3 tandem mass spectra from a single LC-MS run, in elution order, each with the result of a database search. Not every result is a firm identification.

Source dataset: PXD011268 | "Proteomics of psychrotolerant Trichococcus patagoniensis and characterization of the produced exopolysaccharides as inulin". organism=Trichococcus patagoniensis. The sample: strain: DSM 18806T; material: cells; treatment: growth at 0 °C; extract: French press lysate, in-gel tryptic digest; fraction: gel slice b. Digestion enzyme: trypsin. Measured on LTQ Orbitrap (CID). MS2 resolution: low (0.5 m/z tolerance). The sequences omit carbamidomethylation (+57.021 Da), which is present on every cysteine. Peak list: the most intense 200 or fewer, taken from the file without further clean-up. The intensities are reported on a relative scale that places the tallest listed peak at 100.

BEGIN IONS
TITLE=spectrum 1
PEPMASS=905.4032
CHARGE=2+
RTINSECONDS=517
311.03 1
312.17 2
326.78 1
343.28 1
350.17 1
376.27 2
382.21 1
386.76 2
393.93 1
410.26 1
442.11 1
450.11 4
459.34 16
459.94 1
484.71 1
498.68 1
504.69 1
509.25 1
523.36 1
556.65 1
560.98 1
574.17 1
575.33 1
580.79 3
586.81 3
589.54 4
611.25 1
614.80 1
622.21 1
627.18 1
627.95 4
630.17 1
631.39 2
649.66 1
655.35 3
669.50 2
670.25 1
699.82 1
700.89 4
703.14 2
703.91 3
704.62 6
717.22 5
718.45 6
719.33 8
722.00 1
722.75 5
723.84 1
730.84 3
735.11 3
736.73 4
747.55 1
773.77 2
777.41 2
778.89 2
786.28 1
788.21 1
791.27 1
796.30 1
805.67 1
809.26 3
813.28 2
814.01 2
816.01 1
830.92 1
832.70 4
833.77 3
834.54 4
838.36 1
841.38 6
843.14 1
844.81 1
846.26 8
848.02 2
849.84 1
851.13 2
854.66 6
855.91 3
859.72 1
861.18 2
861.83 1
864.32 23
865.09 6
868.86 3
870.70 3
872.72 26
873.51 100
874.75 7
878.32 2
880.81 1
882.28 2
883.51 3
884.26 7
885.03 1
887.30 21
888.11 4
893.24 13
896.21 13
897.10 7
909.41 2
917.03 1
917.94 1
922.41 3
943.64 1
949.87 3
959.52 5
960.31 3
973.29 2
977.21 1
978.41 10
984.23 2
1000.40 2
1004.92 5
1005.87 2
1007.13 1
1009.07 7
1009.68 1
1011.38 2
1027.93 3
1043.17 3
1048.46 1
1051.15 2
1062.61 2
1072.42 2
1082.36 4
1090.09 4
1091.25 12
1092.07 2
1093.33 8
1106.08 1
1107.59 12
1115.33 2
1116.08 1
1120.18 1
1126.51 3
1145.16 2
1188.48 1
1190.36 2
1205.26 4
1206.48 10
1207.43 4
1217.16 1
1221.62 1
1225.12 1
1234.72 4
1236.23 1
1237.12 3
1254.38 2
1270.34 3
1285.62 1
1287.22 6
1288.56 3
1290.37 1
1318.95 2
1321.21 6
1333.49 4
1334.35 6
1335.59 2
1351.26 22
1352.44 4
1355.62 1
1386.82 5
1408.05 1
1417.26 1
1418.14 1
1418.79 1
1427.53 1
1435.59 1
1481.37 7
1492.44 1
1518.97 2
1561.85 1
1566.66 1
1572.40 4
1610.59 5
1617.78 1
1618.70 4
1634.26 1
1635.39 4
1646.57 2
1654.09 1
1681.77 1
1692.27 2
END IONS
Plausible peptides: {"KAEM[Oxidation]QDMQNSGN[Deamidated]GQVR": "good, 95%"}
Calculated monoisotopic mass: 1808.7781 Da
Mass error: +7.6 ppm
Bond coverage: 6 of 15
What each peak is:
  312.17 b3-NH3
  459.34 y4
  718.45 y7
  719.33 b6
  896.21 precursor-H2O 2+
  978.41 b8
  1091.25 y10
  1092.07 y10 isotope
  1206.48 y11
  1207.43 y11 isotope
  1333.49 b12-H2O
  1351.26 b12
  1352.44 b12 isotope
  1610.59 y14
  1618.70 b15-NH3

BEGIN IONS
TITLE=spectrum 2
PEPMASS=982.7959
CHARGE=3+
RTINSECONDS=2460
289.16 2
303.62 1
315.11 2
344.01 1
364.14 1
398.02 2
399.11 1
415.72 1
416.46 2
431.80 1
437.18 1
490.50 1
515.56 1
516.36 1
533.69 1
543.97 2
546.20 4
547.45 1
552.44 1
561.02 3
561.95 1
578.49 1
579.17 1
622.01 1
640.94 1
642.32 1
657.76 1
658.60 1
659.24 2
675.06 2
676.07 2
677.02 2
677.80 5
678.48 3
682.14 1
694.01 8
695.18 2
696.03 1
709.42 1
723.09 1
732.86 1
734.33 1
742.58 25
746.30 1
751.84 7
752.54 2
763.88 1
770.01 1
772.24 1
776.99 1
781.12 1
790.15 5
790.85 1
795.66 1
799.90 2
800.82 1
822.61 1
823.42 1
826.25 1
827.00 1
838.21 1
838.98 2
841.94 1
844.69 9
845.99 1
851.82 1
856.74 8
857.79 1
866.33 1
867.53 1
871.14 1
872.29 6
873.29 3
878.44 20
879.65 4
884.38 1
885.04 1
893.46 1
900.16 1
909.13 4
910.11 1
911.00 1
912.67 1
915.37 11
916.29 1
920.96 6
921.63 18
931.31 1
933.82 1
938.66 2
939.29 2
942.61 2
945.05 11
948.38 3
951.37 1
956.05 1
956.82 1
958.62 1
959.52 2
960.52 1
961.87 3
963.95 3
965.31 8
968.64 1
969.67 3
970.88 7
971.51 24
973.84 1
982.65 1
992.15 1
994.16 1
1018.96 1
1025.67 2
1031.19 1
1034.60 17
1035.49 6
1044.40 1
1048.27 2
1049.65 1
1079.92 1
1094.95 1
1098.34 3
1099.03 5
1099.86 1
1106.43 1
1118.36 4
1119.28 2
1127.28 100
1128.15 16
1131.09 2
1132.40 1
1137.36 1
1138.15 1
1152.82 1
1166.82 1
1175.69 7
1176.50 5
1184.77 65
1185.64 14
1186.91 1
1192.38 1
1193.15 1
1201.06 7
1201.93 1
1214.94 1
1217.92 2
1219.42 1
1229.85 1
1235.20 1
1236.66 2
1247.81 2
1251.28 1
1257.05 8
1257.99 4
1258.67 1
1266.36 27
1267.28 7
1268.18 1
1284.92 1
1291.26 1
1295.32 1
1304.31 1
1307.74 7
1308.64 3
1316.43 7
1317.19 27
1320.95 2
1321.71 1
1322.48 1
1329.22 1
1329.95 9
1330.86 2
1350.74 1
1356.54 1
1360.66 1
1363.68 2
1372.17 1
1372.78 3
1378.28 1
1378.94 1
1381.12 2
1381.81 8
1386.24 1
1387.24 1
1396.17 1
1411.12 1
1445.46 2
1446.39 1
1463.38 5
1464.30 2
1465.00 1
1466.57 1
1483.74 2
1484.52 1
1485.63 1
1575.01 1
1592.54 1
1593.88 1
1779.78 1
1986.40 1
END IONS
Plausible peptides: {"NAETYN[Deamidated]GKLNELDEAYRAAFEGAENR": "good, 90%"}
Calculated monoisotopic mass: 2945.3428 Da
Mass error: +7.8 ppm
Bond coverage: 13 of 25
What each peak is:
  289.16 y2
  546.20 y5
  677.80 y12 2+
  694.01 b6
  695.18 b6 isotope
  742.58 y13 2+
  751.84 y20 3+
  790.15 y21 3+
  799.90 y14 2+
  844.69 y22 3+
  856.74 y15 2+
  878.44 y23 3+
  920.96 y16 2+
  945.05 y25 3+
  1034.60 y18 2+
  1127.28 y20 2+
  1175.69 y21-H2O 2+
  1184.77 y21 2+
  1201.06 b21 2+
  1257.05 y22-H2O 2+ or b23-NH3 2+
  1266.36 y22 2+
  1307.74 y23-H2O 2+
  1329.95 b24 2+

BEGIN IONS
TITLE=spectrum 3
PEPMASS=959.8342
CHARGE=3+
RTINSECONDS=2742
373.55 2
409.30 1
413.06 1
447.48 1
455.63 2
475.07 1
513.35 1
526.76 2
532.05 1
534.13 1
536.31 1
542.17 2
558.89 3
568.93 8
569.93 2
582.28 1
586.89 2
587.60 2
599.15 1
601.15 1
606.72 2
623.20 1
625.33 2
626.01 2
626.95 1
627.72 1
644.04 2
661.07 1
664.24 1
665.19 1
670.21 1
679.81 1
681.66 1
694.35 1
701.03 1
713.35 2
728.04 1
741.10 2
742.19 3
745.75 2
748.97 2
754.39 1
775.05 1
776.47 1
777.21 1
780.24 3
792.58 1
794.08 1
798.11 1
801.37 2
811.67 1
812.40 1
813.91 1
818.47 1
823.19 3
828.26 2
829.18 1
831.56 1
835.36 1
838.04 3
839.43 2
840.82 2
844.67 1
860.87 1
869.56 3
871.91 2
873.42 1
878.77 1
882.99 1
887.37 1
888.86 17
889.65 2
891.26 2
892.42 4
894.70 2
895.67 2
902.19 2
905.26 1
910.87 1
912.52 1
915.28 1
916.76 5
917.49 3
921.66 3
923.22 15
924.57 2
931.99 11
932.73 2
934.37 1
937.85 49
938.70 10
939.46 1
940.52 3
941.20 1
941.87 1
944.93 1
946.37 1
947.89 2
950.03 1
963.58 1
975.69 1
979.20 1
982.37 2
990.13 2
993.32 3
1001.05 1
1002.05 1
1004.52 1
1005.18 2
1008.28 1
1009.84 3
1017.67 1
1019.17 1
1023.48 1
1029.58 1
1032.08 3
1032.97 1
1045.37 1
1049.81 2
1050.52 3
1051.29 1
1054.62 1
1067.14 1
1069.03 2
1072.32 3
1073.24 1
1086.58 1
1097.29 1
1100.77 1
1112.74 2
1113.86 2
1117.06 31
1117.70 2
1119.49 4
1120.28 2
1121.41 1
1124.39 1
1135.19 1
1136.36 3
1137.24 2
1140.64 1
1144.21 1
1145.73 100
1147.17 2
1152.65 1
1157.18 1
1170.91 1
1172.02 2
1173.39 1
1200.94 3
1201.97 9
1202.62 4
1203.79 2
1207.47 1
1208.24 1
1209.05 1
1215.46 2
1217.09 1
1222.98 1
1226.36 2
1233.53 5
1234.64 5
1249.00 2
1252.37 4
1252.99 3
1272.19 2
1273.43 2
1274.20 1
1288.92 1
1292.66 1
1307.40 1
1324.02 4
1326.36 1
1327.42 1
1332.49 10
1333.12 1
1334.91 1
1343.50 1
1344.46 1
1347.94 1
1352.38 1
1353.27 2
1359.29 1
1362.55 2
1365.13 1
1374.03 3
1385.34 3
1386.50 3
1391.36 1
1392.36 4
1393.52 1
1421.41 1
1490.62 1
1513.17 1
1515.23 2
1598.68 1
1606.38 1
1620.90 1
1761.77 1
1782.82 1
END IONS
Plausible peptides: {"IVCTIGPASESVETLVKLMNAGM[Oxidation]NVAR with an M+1 precursor": "tentative, 45%", "IVCTIGPASESVETLVKLM[Oxidation]NAGMNVAR with an M+1 precursor": "speculative, 20%", "none of these": "speculative, 35%"}
The peaks do not settle the modification site.
What each peak is (best match):
  888.86 y25 3+
  940.52 b18-H2O 2+
  1072.32 b20 2+
  1117.06 y21 2+
  1145.73 y22 2+
  1201.97 y23 2+
  1252.99 y24 2+
  1332.49 y25 2+